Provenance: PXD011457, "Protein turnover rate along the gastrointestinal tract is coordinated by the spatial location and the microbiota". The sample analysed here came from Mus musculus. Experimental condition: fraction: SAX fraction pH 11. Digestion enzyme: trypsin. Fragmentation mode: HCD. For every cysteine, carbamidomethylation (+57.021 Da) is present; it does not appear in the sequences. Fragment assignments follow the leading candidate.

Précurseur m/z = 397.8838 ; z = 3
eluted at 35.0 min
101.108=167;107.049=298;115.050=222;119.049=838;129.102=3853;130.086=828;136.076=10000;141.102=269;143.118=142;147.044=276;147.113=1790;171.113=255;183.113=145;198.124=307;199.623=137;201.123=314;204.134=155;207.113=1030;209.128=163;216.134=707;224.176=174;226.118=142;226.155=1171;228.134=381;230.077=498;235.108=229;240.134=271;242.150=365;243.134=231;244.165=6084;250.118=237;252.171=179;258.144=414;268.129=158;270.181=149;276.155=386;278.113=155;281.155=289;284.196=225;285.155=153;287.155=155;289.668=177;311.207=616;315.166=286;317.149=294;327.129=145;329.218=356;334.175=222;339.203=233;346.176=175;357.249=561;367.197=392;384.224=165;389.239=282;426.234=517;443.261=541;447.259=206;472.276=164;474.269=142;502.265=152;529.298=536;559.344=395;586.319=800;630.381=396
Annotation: 147.11 -> y1 +K, 244.17 -> y2 +P, 357.25 -> y3 +I, 472.28 -> y4 +D, 529.30 -> y5 +G, 586.32 -> y6 +G, 216.13 -> b2 +SK, 329.22 -> b3 +I, 443.26 -> b4 +N, 129.10 -> y1-18, 130.09 -> y1-17, 226.16 -> y2-18, 198.12 -> b2-18, 311.21 -> b3-18, 426.23 -> b4-17, 115.05 -> internal GG, 228.13 -> internal IN, 230.08 -> internal GGD, 250.12 -> internal NY-28, 278.11 -> internal NY, 101.11 -> Imm-K, 136.08 -> Imm-Y
Proposed peptide: SKINYGGDIPK
Estimated confidence: very strong
Mods: none | Intensity explained: 73% | Bonds covered: 9 of 10 | Source protein: SEC14-like protein 2 (Sec14l2, Q99J08) | Protein's organism: Mus musculus